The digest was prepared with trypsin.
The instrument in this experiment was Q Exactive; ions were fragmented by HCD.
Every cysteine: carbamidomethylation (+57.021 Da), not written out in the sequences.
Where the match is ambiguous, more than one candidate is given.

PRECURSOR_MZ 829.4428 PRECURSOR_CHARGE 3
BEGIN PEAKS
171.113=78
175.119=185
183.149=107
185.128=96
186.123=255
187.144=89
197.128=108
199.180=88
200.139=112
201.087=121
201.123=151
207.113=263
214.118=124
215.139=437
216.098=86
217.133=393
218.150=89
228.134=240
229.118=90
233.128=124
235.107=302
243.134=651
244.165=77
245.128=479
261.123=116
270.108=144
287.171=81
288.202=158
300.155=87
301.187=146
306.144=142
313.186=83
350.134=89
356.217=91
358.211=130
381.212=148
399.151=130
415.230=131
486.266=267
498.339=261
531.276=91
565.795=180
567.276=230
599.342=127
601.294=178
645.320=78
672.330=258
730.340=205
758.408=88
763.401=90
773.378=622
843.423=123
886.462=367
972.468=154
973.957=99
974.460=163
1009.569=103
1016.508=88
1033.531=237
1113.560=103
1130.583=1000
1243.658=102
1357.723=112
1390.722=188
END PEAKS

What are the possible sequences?
IELSGVTTTNINLPFITADANGPK [99%]

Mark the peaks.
[(200.139, "int(NI-28)"), (201.123, "int(LS)"), (215.139, "a2"), (216.098, "int(TN)"), (217.133, "int(PF-28)"), (228.134, "int(NI)"), (243.134, "b2"), (244.165, "y2"), (245.128, "int(PF)"), (301.187, "y3"), (356.217, "b3"), (358.211, "int(LPF)"), (415.230, "y4"), (486.266, "y5"), (565.795, "y11(2+)"), (599.342, "b6"), (601.294, "y6"), (645.320, "int(PFITAD)"), (672.330, "y7"), (773.378, "y8"), (886.462, "y9"), (1033.531, "y10"), (1113.560, "y11-17"), (1130.583, "y11"), (1243.658, "b12")]